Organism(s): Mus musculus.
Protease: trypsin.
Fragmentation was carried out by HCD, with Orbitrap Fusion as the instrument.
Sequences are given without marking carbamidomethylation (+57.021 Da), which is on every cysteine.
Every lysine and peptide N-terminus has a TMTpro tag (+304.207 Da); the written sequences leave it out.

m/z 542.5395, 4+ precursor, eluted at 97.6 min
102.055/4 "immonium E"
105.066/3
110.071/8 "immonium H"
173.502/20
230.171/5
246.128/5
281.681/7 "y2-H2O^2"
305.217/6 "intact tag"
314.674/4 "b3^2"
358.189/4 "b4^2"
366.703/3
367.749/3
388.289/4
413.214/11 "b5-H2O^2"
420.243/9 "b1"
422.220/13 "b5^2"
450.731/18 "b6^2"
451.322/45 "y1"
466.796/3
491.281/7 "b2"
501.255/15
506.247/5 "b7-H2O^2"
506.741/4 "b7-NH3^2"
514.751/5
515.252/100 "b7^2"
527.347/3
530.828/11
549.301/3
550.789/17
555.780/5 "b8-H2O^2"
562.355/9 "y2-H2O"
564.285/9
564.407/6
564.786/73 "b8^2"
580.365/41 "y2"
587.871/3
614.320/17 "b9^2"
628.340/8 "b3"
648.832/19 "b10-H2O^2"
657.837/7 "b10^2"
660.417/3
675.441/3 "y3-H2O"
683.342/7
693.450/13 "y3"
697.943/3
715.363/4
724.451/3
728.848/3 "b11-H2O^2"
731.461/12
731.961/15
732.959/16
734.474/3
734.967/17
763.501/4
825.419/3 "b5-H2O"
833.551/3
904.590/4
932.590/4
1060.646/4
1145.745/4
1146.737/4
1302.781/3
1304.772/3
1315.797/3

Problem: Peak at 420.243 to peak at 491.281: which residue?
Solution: Peak-to-peak difference 71.038; matches alanine (A), residue mass 71.037.

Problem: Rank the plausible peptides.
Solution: DAHSQGEVVSCLEK
Reliability: confident, 99%

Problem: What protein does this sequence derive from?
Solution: Golgi apparatus protein 1 (Glg1, Q61543), residues 255 to 268.

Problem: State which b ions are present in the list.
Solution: b1, b2, b3, b4, b5, b6, b7, b8, b9 and b10.

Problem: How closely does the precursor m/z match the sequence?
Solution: The calculated m/z is 542.5382, so the error is +2.4 ppm.

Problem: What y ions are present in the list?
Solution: y1, y2 and y3.